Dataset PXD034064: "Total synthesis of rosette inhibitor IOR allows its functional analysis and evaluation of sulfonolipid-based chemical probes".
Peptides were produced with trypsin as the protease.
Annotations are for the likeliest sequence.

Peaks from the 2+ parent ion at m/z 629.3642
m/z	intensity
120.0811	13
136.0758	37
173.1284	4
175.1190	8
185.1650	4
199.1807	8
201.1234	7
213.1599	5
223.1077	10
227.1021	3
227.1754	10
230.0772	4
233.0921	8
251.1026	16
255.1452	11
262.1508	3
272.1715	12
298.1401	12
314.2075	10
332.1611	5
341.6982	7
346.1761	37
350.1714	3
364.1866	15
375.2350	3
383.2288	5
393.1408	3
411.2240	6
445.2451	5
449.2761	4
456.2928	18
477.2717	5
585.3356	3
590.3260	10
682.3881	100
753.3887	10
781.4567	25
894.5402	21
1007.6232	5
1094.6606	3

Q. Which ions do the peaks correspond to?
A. 682.39 y6, 136.08 immonium Y, 346.18 b3-H2O, 781.46 y7, 894.54 y8, 456.29 y4, 251.10 b2, 364.19 b3, 272.17 y2, 298.14 internal PEA, 255.15 y2-NH3, 314.21 internal SIL, 227.18 internal IL, 223.11 a2, 175.12 y1, 233.09 b2-H2O, 199.18 internal IL-CO, 341.70 y6++, 201.12 internal SI, 411.22 internal PEAI, 477.27 b4, 213.16 internal LV, 1007.62 y9, 449.28 a4, 185.17 internal LV-CO, 173.13 internal SI-CO, 227.10 internal PE, 585.34 y5, 1094.66 y10

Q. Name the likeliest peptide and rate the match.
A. YSILVPEAIPR (confident, 99%)

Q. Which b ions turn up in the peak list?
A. b2, b3 and b4.

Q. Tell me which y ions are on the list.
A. y1, y2, y4, y5, y6, y7, y8, y9 and y10.

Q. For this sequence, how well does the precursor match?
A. theoretical_mz=629.3637; error=+0.8 ppm.